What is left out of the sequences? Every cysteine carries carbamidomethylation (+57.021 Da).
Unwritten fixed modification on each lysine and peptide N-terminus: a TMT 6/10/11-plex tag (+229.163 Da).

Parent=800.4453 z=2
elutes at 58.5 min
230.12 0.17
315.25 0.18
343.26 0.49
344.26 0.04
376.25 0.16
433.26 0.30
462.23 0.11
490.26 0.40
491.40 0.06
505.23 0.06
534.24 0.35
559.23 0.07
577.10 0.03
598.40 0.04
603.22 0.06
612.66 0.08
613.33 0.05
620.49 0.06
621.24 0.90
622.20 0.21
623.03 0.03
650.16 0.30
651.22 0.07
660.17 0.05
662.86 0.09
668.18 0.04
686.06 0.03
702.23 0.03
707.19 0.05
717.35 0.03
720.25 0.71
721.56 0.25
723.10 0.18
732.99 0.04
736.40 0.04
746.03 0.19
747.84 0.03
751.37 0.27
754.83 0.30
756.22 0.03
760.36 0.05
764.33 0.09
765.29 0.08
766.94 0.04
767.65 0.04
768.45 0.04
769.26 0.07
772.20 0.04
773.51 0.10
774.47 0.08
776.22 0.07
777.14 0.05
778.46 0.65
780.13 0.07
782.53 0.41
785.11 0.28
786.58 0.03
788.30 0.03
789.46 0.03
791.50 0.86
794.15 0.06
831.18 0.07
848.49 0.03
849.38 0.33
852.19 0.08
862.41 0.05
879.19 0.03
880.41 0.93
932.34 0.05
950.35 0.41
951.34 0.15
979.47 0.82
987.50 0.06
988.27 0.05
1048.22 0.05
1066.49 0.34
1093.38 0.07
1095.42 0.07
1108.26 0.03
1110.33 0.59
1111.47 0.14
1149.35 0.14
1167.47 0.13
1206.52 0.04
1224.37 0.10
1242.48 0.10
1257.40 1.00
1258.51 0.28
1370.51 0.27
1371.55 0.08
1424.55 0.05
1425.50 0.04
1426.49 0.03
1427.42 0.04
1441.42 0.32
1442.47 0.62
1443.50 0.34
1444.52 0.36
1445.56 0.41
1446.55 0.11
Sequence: LFCTEVSTGK
Probability correct: 0.99
Competing matches: none
Chemical formula: C65[13C]8H120N14[15N]2O21S
Mass error: +1.0 ppm
Cleavages seen: 9 of 9
Protein match: Netrin receptor DCC (Dcc, P70211)
Position in protein: 563-572
Taxon: Mus musculus
Observed mass: 1598.876 Da
Fragment assignments: 315.25 [a1], 343.26 [b1], 376.25 [y1], 433.26 [y2], 462.23 [a2], 490.26 [b2], 491.40 [b2 isotope], 534.24 [y3], 603.22 [y4-18], 621.24 [y4], 650.16 [b3], 651.22 [b3 isotope], 720.25 [y5], 751.37 [b4], 791.50 [prec-18^2], 849.38 [y6], 862.41 [b5-18], 880.41 [b5], 932.34 [y7-18], 950.35 [y7], 951.34 [y7 isotope], 979.47 [b6], 1066.49 [b7], 1093.38 [y8-17], 1110.33 [y8], 1111.47 [y8 isotope], 1149.35 [b8-18], 1167.47 [b8], 1206.52 [b9-18], 1224.37 [b9], 1257.40 [y9], 1258.51 [y9 isotope]

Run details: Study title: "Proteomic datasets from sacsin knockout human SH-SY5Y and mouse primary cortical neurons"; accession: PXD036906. The biological source of the sample is Mus musculus. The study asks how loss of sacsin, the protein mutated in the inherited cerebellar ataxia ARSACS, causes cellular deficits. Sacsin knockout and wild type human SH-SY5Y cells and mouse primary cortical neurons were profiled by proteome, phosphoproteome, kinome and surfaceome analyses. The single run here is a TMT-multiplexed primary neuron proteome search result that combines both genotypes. The protease here was trypsin. The fragments were produced by CID. Fragment tolerance: 0.5 m/z.